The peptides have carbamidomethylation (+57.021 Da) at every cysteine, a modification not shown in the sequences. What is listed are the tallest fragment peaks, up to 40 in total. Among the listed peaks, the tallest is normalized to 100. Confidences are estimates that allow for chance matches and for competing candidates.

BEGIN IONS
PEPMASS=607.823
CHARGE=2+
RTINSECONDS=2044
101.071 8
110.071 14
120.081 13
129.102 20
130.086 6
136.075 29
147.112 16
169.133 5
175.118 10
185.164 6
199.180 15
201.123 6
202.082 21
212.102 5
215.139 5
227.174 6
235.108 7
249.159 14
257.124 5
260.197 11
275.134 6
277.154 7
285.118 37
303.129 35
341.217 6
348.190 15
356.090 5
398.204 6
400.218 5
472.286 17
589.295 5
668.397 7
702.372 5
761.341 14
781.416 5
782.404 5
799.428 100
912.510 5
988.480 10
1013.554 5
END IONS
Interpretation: SNTLPTEPLSR
Assignment confidence: 0.99
Mods: none; Calculated mass: 1213.6303 Da; Matched intensity: 52%; Bonds covered: 6 of 10; Neutral mass: 1213.631 Da; Residues the ladder does not order: S1-N2, T6-E7, P8-S10
Fragment assignments: y1 = 175.118, internal LS = 201.123, b2 = 202.082, internal TL = 215.139, a3 = 275.134, b3-H2O = 285.118, b3 = 303.129, b4-H2O = 398.204, y7^2 = 400.218, y4 = 472.286, y6 = 702.372, y7-H2O = 781.416, y7-NH3 = 782.404, y7 = 799.428, y8 = 912.510, y9 = 1013.554

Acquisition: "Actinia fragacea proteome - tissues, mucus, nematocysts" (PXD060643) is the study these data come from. The sample material stems from Actinia fragacea. Conditions of this sample: material: nematocysts; extract: SDT buffer protein extract, trypsin digest. The sample was digested using trypsin. The measurements were made on Q Exactive HF.